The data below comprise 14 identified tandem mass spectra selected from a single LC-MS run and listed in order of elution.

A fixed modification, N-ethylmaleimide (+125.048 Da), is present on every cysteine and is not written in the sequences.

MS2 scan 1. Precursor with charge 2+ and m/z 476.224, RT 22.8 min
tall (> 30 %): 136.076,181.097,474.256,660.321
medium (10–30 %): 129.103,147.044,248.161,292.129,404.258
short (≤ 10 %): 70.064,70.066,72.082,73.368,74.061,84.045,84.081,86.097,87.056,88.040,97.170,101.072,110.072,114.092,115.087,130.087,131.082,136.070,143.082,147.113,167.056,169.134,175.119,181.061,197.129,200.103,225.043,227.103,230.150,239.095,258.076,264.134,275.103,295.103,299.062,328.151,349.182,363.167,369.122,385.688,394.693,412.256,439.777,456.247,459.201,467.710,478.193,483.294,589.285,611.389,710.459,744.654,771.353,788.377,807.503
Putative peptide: YQADPETK [0.99]
Matched intensity: 65%
Observed mass: 950.433 Da
Fragment assignments: 147.113 is y1+ +K; 248.161 is y2+ +T; 474.256 is y4+ +PE; 589.285 is y5+ +D; 660.321 is y6+ +A; 788.377 is y7+ +Q; 394.693 is y7++; 292.129 is b2+ +YQ; 363.167 is b3+ +A; 478.193 is b4+ +D; 129.103 is y1-H2O+; 130.087 is y1-NH3+; 230.150 is y2-H2O+; 456.247 is y4-H2O+; 771.353 is y7-NH3+; 385.688 is y7-H2O++; 275.103 is b2-NH3+; 264.134 is a2+; 467.710 is prec-NH3++; 200.103 is internal QA; 227.103 is internal PE; 328.151 is internal PET; 70.066 is Imm-P; 74.061 is Imm-T; 84.045 is Imm-E-H2O; 84.081 is Imm-K-NH3; 88.040 is Imm-D; 101.072 is Imm-Q; 136.076 is Imm-Y
Probable second peptide in the scan: AAPVKAPPAK (2+, m/z 475.29): 143.082 is b2+; 412.256 is y4+; 483.294 is y5+; 611.389 is y6+; 710.459 is y7+

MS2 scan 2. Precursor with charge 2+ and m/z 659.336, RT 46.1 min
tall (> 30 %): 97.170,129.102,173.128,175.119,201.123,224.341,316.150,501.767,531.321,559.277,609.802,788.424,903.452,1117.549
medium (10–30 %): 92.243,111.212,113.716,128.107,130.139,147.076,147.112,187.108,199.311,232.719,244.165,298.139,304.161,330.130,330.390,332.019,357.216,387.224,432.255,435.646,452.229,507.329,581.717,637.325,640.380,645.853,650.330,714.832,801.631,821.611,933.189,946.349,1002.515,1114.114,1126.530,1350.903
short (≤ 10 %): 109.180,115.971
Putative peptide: VTDVDQEVKER [0.99]
Matched intensity: 58%
Protein match: Cullin-associated NEDD8-dissociated protein 1 (Cand1, Q9VKY2)
Observed mass: 1316.657 Da
Fragment assignments: 175.119 is y1+ +R; 304.161 is y2+ +E; 432.255 is y3+ +K; 531.321 is y4+ +V; 788.424 is y6+ +QE; 903.452 is y7+ +D; 452.229 is y7++; 1002.515 is y8+ +V; 501.767 is y8++; 1117.549 is y9+ +D; 559.277 is y9++; 609.802 is y10++ +T; 201.123 is b2+ +VT; 316.150 is b3+ +D; 298.139 is b3-H2O+; 1126.530 is b10-NH3+; 173.128 is a2+; 650.330 is prec-H2O++; 330.130 is internal DVD

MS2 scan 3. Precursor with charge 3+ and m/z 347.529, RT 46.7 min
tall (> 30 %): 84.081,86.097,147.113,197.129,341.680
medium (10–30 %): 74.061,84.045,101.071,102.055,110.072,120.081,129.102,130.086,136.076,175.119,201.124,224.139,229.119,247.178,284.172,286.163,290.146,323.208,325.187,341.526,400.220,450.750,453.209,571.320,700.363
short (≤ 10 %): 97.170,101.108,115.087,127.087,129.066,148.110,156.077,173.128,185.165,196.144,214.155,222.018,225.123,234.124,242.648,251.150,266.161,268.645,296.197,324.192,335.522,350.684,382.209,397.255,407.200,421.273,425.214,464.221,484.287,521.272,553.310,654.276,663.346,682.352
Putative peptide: QLVESSLHK [0.99]
Matched intensity: 69%
Protein match: Enhancer of mRNA-decapping protein 4 homolog (Ge-1, Q9VKK1)
Observed mass: 1039.565 Da
Fragment assignments: 147.113 is y1+ +K; 74.061 is y1++; 284.172 is y2+ +H; 397.255 is y3+ +L; 484.287 is y4+ +S; 242.648 is y4++; 571.320 is y5+ +S; 286.163 is y5++; 700.363 is y6+ +E; 350.684 is y6++; 234.124 is y6+++; 400.220 is y7++ +V; 129.102 is y1-H2O+; 130.086 is y1-NH3+; 266.161 is y2-H2O+; 553.310 is y5-H2O+; 682.352 is y6-H2O+; 341.680 is y6-H2O++; 224.139 is b2-H2O+; 225.123 is b2-NH3+; 323.208 is b3-H2O+; 324.192 is b3-NH3+; 101.071 is a1+; 214.155 is a2+; 341.526 is prec-H2O+++; 173.128 is internal SL-CO; 201.124 is internal SL; 229.119 is internal VE; 251.150 is internal LH; 425.214 is internal SSLH; 84.045 is Imm-E-H2O; 84.081 is Imm-K-NH3; 86.097 is Imm-L/I; 101.108 is Imm-K; 102.055 is Imm-E; 110.072 is Imm-H

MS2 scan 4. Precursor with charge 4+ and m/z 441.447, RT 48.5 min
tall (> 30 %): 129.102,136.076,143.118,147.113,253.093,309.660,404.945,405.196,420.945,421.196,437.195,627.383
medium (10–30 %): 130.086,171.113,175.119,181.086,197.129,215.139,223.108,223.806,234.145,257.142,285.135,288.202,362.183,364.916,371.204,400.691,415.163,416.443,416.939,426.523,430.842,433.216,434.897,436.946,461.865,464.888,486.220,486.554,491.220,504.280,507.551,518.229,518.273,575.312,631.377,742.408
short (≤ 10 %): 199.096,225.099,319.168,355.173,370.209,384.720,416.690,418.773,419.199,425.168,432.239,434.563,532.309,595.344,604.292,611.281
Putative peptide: ELHFHM[Oxidation]YM[Oxidation]EHQTK [0.90]
Matched intensity: 21%
Protein match: Centrosome-associated zinc finger protein Cp190 (Cp190, Q24478)
Observed mass: 1761.759 Da
Fragment assignments: 147.113 is y1+ +K; 257.142 is y4++ +HQT; 461.865 is y10+++; 507.551 is y11+++ +H; 129.102 is y1-H2O+; 130.086 is y1-NH3+; 362.183 is b3-H2O+; 215.139 is a2+; 436.946 is prec-H2O++++; 437.195 is prec-NH3++++; 136.076 is Imm-Y

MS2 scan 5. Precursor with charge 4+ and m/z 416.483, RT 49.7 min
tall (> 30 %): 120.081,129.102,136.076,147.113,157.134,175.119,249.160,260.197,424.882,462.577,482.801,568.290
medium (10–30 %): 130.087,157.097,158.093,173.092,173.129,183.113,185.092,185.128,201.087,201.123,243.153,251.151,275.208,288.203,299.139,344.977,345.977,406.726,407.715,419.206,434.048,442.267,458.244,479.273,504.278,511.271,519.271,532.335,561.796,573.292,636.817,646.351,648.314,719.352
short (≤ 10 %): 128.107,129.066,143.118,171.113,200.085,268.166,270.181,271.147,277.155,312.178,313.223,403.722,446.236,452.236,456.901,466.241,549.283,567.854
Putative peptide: KLAEVTTQM[Oxidation]QEIKK [0.90]
Matched intensity: 22%
Observed mass: 1661.903 Da
Fragment assignments: 147.113 is y1+ +K; 275.208 is y2+ +K; 511.271 is y8++; 561.796 is y9++ +T; 313.223 is b3+ +KLA; 442.267 is b4+ +E; 129.102 is y1-H2O+; 130.087 is y1-NH3+; 452.236 is y7-NH3++; 479.273 is y8-CH4SO++

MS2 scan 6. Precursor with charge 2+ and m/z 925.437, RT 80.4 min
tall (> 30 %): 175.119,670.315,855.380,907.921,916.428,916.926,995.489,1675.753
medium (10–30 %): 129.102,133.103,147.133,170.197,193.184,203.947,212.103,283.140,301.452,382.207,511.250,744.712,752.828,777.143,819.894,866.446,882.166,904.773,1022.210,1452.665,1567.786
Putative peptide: NPAVEAGTDEGLSYRDR [0.90]
Matched intensity: 65%
Observed mass: 1848.859 Da
Fragment assignments: 175.119 is y1+ +R; 866.446 is y7+; 995.489 is y8+ +E; 670.315 is y12++; 819.894 is y15++ +AVE; 212.103 is b2+ +NP; 283.140 is b3+ +A; 382.207 is b4+ +V; 511.250 is b5+ +E; 855.380 is b9+; 1675.753 is b16+; 916.428 is prec-H2O++; 916.926 is prec-NH3++

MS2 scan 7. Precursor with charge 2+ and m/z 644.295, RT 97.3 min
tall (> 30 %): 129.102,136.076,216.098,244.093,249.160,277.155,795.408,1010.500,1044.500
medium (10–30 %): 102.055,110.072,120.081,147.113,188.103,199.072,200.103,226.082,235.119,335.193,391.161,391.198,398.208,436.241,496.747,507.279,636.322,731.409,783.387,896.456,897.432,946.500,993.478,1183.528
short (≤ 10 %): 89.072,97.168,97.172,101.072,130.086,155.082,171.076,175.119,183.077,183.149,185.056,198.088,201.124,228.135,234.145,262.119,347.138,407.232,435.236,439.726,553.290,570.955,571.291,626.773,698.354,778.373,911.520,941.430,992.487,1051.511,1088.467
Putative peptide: NEFNFEATTSK [0.99]
Matched intensity: 35%
Protein match: Mediator of RNA polymerase II transcription subunit 12 (kto, Q9VW47)
Observed mass: 1286.575 Da
Fragment assignments: 147.113 is y1+ +K; 234.145 is y2+ +S; 335.193 is y3+ +T; 436.241 is y4+ +T; 507.279 is y5+ +A; 636.322 is y6+ +E; 783.387 is y7+ +F; 897.432 is y8+ +N; 1044.500 is y9+ +F; 244.093 is b2+ +NE; 391.161 is b3+ +F; 129.102 is y1-H2O+; 130.086 is y1-NH3+; 226.082 is b2-H2O+; 216.098 is a2+; 102.055 is Imm-E; 120.081 is Imm-F
Probable second peptide in the scan: YLNTPYQM[Oxidation]IK (2+, m/z 643.83): 277.155 is b2+; 391.198 is b3+; 407.232 is y3+; 698.354 is y5+; 795.408 is y6+; 896.456 is y7+; 1010.500 is y8+

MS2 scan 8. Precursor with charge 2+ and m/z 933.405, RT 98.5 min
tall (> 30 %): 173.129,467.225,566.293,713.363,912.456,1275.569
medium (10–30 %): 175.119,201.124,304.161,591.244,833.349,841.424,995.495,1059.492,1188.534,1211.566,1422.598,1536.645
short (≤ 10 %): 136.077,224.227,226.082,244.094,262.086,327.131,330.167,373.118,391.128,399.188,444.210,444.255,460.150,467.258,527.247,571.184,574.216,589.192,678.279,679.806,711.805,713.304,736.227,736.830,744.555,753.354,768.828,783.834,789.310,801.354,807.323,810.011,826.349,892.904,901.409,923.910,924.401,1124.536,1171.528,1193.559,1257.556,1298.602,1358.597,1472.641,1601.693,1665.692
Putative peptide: TVENM[Oxidation]SEM[Oxidation]AQFVYER [0.99]
Matched intensity: 89%
Protein match: RNA helicase aquarius (salsa, Q7KSN8)
Observed mass: 1864.795 Da
Fragment assignments: 175.119 is y1+ +R; 304.161 is y2+ +E; 467.225 is y3+ +Y; 566.293 is y4+ +V; 713.363 is y5+ +F; 841.424 is y6+ +Q; 912.456 is y7+ +A; 1059.492 is y8+ +M[Oxidation]; 1188.534 is y9+ +E; 1275.569 is y10+ +S; 1422.598 is y11+ +M[Oxidation]; 711.805 is y11++; 1536.645 is y12+ +N; 768.828 is y12++; 1665.692 is y13+ +E; 833.349 is y13++; 201.124 is b2+ +TV; 330.167 is b3+ +E; 444.210 is b4+ +N; 591.244 is b5+ +M[Oxidation]; 678.279 is b6+ +S; 807.323 is b7+ +E; 995.495 is y8-CH4SO+; 1124.536 is y9-CH4SO+; 1211.566 is y10-CH4SO+; 1257.556 is y10-H2O+; 1358.597 is y11-CH4SO+; 679.806 is y11-CH4SO++; 1472.641 is y12-CH4SO+; 736.830 is y12-CH4SO++; 1601.693 is y13-CH4SO+; 801.354 is y13-CH4SO++; 527.247 is b5-CH4SO+; 574.216 is b5-NH3+; 789.310 is b7-H2O+; 173.129 is a2+; 901.409 is prec-CH4SO++; 924.401 is prec-H2O++; 226.082 is internal EN-H2O; 244.094 is internal EN; 262.086 is internal NM[Oxidation]; 373.118 is internal ENM[Oxidation]-H2O; 391.128 is internal ENM[Oxidation]; 136.077 is Imm-Y

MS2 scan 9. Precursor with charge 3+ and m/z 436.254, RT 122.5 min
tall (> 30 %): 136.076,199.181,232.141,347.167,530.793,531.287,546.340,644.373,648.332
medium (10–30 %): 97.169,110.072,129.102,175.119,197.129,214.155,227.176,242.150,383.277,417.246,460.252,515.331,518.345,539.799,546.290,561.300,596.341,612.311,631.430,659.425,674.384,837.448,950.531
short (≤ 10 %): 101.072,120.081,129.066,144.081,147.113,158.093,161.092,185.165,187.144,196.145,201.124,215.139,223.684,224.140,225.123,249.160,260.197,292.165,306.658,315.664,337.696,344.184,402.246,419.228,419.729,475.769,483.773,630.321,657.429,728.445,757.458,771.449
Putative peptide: RLLYISTLDGR [0.99]
Matched intensity: 41%
Protein match: Eukaryotic translation initiation factor 2-alpha kinase (PEK, Q9NIV1)
Observed mass: 1305.740 Da
Fragment assignments: 175.119 is y1+ +R; 232.141 is y2+ +G; 347.167 is y3+ +D; 460.252 is y4+ +L; 561.300 is y5+ +T; 648.332 is y6+ +S; 383.277 is b3+ +RLL; 546.340 is b4+ +Y; 659.425 is b5+ +I; 158.093 is y1-NH3+; 630.321 is y6-H2O+; 315.664 is y6-H2O++; 728.445 is b6-H2O+; 518.345 is a4+; 631.430 is a5+; 136.076 is Imm-Y

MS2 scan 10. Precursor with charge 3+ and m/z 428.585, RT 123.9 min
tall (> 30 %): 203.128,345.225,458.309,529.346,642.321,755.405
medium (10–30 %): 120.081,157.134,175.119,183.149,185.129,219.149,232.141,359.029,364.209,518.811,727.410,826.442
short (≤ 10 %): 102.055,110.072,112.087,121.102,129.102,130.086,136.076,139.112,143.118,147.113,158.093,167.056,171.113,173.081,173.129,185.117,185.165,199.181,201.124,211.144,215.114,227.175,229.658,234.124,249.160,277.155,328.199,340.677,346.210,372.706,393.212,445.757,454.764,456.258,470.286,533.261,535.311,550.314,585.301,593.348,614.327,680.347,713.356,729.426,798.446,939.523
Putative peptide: AIRDEGLALLGR [0.99]
Matched intensity: 53%
Protein match: Aspartyl beta-hydroxylase, isoform L (Asph, A0A0B4KFS5)
Observed mass: 1282.733 Da
Fragment assignments: 175.119 is y1+ +R; 232.141 is y2+ +G; 345.225 is y3+ +L; 458.309 is y4+ +L; 229.658 is y4++; 529.346 is y5+ +A; 550.314 is y10++; 185.129 is b2+ +AI; 456.258 is b4+ +RD; 585.301 is b5+ +E; 642.321 is b6+ +G; 755.405 is b7+ +L; 826.442 is b8+ +A; 939.523 is b9+ +L; 158.093 is y1-NH3+; 215.114 is y2-NH3+; 328.199 is y3-NH3+; 157.134 is a2+; 614.327 is a6+; 727.410 is a7+; 798.446 is a8+; 143.118 is internal GL-CO; 171.113 is internal GL; 199.181 is internal LL-CO; 227.175 is internal LL; 102.055 is Imm-E; 112.087 is Imm-R-NH3

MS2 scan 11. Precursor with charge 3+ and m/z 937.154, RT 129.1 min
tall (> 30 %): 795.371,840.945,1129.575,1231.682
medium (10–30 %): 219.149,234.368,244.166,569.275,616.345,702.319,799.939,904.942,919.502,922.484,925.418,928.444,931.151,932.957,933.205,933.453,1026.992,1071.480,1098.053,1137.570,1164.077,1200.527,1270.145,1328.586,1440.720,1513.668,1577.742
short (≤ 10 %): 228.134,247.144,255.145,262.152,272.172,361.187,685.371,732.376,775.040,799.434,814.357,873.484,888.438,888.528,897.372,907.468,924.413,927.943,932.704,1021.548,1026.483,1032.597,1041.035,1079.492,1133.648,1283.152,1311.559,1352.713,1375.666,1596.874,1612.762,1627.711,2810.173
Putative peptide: NIVRPQTQFREPVDNSAQNPFVPR [0.90]
Matched intensity: 35%
Protein match: Exosome complex component 10 homolog (Rrp6, Q9VFF3)
Observed mass: 2808.440 Da
Fragment assignments: 272.172 is y2+ +PR; 1129.575 is y10+; 1440.720 is y13+ +PVD; 1164.077 is y20++; 228.134 is b2+ +NI; 685.371 is b11++; 840.945 is b14++ +PVD; 1041.035 is b18++; 1098.053 is b19++ +N; 255.145 is y2-NH3+; 1283.152 is y22-NH3++; 919.502 is b8-H2O+; 1352.713 is b11-NH3+; 1137.570 is b20-H2O++; 931.151 is prec-H2O+++

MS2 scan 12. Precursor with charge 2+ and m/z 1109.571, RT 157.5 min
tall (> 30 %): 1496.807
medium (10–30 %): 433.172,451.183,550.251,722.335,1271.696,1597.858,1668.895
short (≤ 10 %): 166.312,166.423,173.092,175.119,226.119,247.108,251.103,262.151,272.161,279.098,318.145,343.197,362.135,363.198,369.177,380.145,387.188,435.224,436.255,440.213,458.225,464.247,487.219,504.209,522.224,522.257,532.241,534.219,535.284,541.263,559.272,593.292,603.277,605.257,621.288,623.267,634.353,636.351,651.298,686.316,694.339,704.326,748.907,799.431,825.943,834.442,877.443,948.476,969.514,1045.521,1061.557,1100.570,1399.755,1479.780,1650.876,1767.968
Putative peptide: DYTAVATPQPILANEVATTSR [0.99]
Matched intensity: 88%
Observed mass: 2217.127 Da
Fragment assignments: 175.119 is y1+ +R; 262.151 is y2+ +S; 363.198 is y3+ +T; 464.247 is y4+ +T; 535.284 is y5+ +A; 634.353 is y6+ +V; 877.443 is y8+ +NE; 948.476 is y9+ +A; 1061.557 is y10+ +L; 1271.696 is y12+ +PI; 636.351 is y12++; 1399.755 is y13+ +Q; 1496.807 is y14+ +P; 748.907 is y14++; 1597.858 is y15+ +T; 799.431 is y15++; 1668.895 is y16+ +A; 1767.968 is y17+ +V; 279.098 is b2+ +DY; 380.145 is b3+ +T; 451.183 is b4+ +A; 550.251 is b5+ +V; 621.288 is b6+ +A; 722.335 is b7+ +T; 1479.780 is y14-NH3+; 1650.876 is y16-H2O+; 825.943 is y16-H2O++; 362.135 is b3-H2O+; 433.172 is b4-H2O+; 532.241 is b5-H2O+; 603.277 is b6-H2O+; 704.326 is b7-H2O+; 251.103 is a2+; 522.257 is a5+; 593.292 is a6+; 694.339 is a7+; 1100.570 is prec-H2O++; 173.092 is internal TA; 226.119 is internal PQ; 272.161 is internal TAV; 343.197 is internal TAVA; 435.224 is internal YTAV; 436.255 is internal PQPI

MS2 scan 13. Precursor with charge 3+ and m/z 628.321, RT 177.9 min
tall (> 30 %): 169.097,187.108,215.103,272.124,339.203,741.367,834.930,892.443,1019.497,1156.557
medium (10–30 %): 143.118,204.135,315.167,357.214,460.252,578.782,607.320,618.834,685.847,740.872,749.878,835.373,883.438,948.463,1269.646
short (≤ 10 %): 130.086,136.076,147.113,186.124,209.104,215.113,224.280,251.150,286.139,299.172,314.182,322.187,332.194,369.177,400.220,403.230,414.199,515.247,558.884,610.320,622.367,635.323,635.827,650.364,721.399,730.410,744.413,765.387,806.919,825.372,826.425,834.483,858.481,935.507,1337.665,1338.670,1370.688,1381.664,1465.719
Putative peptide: VDGLQTLHAICFGAQGK [0.99]
Matched intensity: 77%
Protein match: Protein DEK (Dek, Q8T0D3)
Observed mass: 1881.941 Da
Fragment assignments: 147.113 is y1+ +K; 204.135 is y2+ +G; 332.194 is y3+ +Q; 403.230 is y4+ +A; 460.252 is y5+ +G; 607.320 is y6+ +F; 835.373 is y7+ +C; 948.463 is y8+ +I; 1019.497 is y9+ +A; 1156.557 is y10+ +H; 578.782 is y10++; 1269.646 is y11+ +L; 635.323 is y11++; 1370.688 is y12+ +T; 685.847 is y12++; 749.878 is y13++ +Q; 834.930 is y15++ +GL; 892.443 is y16++ +D; 215.103 is b2+ +VD; 272.124 is b3+ +G; 740.872 is b13++; 130.086 is y1-NH3+; 186.124 is y2-H2O+; 314.182 is y3-H2O+; 315.167 is y3-NH3+; 741.367 is y13-NH3++; 826.425 is y15-NH3++; 883.438 is y16-H2O++; 187.108 is a2+; 209.104 is internal HA; 251.150 is internal LH; 286.139 is internal DGL; 299.172 is internal GLQ; 322.187 is internal LHA; 400.220 is internal GLQT; 414.199 is internal DGLQ; 635.827 is y11++ iso1

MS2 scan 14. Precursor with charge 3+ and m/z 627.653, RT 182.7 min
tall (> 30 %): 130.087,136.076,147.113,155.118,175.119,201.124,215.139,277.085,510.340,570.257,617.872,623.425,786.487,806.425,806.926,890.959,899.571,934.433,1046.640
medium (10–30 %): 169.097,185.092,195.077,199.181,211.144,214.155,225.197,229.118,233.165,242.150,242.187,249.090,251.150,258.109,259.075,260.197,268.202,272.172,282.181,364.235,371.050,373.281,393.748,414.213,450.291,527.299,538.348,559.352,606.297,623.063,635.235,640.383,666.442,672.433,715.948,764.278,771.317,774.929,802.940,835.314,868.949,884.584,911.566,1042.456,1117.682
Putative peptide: M[Oxidation]ETEQEAFLYLHILK [0.99]
Matched intensity: 48%
Protein match: Phagocyte signaling-impaired protein (psidin, Q9VDQ7)
Observed mass: 1879.937 Da
Fragment assignments: 147.113 is y1+ +K; 260.197 is y2+ +L; 373.281 is y3+ +I; 510.340 is y4+ +H; 623.425 is y5+ +L; 786.487 is y6+ +Y; 393.748 is y6++; 899.571 is y7+ +L; 450.291 is y7++; 1046.640 is y8+ +F; 1117.682 is y9+ +A; 802.940 is y13++; 277.085 is b2+ +M[Oxidation]E; 635.235 is b5+ +TEQ; 764.278 is b6+ +E; 835.314 is b7+ +A; 130.087 is y1-NH3+; 242.187 is y2-H2O+; 259.075 is b2-H2O+; 771.317 is b7-CH4SO+; 249.090 is a2+; 251.150 is internal LH; 258.109 is internal EQ; 364.235 is internal LHI; 414.213 is internal YLH; 527.299 is internal LYLH; 136.076 is Imm-Y

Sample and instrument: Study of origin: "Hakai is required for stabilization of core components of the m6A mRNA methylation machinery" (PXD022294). Sample species: Drosophila melanogaster. Sample conditions: strain: S2R+; material: cells; genotype: control knockdown (lacZ dsRNA). Digestion of the proteins employed trypsin. Spectra were acquired by HCD fragmentation; the instrument was Q Exactive Plus.